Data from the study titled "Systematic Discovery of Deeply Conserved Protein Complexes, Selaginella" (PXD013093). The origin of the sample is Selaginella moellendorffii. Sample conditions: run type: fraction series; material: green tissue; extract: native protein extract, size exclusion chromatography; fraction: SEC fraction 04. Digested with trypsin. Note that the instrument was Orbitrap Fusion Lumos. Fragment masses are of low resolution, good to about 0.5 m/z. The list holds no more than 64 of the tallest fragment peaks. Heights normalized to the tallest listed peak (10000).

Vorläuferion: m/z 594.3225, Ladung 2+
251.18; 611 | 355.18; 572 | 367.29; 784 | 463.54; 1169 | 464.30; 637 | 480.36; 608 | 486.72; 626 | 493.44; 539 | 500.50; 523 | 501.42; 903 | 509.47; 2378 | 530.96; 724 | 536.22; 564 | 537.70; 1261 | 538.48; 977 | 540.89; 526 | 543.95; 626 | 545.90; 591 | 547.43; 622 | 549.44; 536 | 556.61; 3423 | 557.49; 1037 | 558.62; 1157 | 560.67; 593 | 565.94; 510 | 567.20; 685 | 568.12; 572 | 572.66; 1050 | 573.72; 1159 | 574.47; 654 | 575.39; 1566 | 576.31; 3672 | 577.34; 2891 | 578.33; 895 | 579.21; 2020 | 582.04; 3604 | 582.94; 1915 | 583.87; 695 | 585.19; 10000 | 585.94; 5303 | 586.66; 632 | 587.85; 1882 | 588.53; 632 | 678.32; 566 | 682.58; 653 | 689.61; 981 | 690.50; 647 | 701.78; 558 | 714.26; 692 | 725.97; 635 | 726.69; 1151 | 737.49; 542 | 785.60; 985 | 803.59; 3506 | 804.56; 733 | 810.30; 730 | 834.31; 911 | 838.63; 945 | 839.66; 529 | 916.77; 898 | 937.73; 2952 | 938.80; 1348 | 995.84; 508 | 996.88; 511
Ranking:
- GLTINNSEAIR: high, 99%
Modified residues: none; Monoisotopic mass: 1186.6306 Da; Explained intensity: 27%; Bond coverage: 5 of 10; Precursor neutral mass: 1186.630 Da; Order taken from the database: G1-L2, S7-R11
Fragment annotation: 367.29 b4-H2O; 509.47 y9^2+; 575.39 y5; 585.19 precursor-H2O^2+; 682.58 b7-H2O; 689.61 y6; 785.60 y7-H2O; 803.59 y7; 804.56 y7 iso1; 916.77 y8